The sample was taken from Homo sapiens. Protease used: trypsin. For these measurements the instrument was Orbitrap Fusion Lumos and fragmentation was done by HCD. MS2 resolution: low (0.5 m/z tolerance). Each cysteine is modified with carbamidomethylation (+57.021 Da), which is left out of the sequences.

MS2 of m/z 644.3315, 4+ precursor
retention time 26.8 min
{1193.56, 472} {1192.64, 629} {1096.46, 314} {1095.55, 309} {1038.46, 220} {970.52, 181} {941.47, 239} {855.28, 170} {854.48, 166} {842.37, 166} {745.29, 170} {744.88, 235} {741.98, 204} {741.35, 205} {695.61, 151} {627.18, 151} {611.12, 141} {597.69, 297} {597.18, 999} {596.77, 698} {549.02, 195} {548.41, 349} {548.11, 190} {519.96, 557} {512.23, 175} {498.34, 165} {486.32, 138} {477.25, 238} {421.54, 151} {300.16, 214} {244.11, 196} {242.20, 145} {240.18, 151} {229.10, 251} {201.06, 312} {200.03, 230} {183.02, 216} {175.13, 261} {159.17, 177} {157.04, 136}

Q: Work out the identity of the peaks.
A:
157.04 y1-H2O or y2 2+
159.17 imm W
175.13 y1
498.34 y3
519.96 y8 2+
548.41 y9 2+
597.18 y10 2+
741.35 y5
842.37 b8
854.48 y6
941.47 y7
970.52 b9
1038.46 y8
1095.55 y9
1192.64 y10
1193.56 y10 M+1

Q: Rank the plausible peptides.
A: GKEKAEAQQVEALPGPSLDQWHR
Estimated confidence: 99%

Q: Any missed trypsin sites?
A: 2 found, after K2 and K4.

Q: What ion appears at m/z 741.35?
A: The ion y5 accounts for m/z 741.35: the last 5 residues (DQWHR), charge 1+.

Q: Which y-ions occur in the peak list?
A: y1, y3, y5, y6, y7, y8, y9 and y10.